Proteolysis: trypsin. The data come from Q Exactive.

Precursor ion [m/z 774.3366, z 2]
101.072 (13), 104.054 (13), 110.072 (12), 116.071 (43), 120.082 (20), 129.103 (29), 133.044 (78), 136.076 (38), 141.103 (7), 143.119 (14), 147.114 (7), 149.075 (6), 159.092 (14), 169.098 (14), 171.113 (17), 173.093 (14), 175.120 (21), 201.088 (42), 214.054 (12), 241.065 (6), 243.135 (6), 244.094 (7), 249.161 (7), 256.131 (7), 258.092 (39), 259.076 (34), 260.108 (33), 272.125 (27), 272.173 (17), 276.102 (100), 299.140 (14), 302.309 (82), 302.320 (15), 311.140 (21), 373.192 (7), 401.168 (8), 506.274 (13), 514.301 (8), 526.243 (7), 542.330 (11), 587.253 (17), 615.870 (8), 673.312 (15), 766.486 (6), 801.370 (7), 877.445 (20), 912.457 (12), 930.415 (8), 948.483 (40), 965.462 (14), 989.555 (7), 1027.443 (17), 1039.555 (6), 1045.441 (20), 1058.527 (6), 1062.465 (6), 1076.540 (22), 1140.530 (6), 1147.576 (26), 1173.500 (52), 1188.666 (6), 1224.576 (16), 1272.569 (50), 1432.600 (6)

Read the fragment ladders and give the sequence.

Precursor: m/z 774.3366; charge: 2+; neutral mass: 1546.659 Da.

b series, N-terminal residue first, counted from a proton (1.007):
b ion 526.243: +525.236 = residues left unassigned
b ion 673.312: +147.069 = F
b ion 801.370: +128.058 = Q
b ion 930.415: +129.045 = E
b ion 1045.441: +115.026 = D
b ion 1173.500: +128.059 = Q
b ion 1272.569: +99.069 = V
b ion 1432.600: +160.031 = C(+57.02)
(MH+ - H2O) less the final b ion: 97.06 = P

The steps fix <gap 525.236>FQEDQVC(cam)P, where a mass stands for residues that they leave open.

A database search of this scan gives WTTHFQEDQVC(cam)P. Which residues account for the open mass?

The gap of 525.236 is WTTH, calculated 525.234.
The whole peptide comes to 1546.651 Da, against 1546.659 measured.

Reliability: 99%
Assigned peaks: y1 (116.071) | y2 (276.102) | b4 (526.243) | b5 (673.312) | b6 (801.370) | b7 (930.415) | b8 (1045.441) | b9 (1173.500) | b9++ (587.253) | b10 (1272.569) | b11 (1432.600) | y2-H2O (258.092) | immonium Q (101.072) | immonium H (110.072) | immonium F (120.082) | immonium C(cam) (133.044) | immonium W (159.092)